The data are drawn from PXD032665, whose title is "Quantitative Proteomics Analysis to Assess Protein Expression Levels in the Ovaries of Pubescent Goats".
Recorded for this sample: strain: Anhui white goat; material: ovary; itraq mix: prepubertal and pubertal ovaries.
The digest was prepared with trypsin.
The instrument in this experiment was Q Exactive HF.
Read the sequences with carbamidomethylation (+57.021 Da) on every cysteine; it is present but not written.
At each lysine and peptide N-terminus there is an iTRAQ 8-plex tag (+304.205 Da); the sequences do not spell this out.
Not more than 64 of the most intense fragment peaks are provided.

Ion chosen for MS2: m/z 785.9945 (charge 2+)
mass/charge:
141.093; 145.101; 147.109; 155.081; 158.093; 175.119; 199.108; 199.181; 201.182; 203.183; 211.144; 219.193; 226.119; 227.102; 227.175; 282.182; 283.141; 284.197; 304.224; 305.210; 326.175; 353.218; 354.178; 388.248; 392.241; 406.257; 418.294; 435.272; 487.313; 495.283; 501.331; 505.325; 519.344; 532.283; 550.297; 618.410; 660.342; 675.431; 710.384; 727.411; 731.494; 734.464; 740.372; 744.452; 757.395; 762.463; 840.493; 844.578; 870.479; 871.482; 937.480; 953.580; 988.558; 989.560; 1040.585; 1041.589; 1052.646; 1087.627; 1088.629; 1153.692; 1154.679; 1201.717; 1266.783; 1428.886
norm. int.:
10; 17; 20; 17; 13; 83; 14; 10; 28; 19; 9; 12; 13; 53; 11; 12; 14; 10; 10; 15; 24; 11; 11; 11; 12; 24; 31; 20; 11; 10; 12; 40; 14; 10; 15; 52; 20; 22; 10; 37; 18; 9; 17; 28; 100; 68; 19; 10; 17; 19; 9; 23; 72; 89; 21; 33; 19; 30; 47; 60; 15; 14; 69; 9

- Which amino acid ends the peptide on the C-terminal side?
  Residue: arginine (R).

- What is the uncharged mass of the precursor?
  1569.974 Da, obtained as 2 × (m/z − 1.00728).

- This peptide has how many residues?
  Number of residues: 12.

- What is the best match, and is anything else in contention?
  LTVLLPLAAAER (prob. 0.99)

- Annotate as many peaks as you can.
  y(1)-NH3 at 158.093, y(1) at 175.119, int PLA at 282.182, intact tag at 305.210, int PLAA at 353.218, b(1) at 418.294, b(2)-H2O at 501.331, b(2) at 519.344, b(3) at 618.410, y(7)-NH3 at 710.384, y(7) at 727.411, b(4) at 731.494, y(8) at 840.493, b(5) at 844.578, y(9) at 953.580, y(10) at 1052.646, y(11) at 1153.692

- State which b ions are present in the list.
  b1, b2, b3, b4 and b5.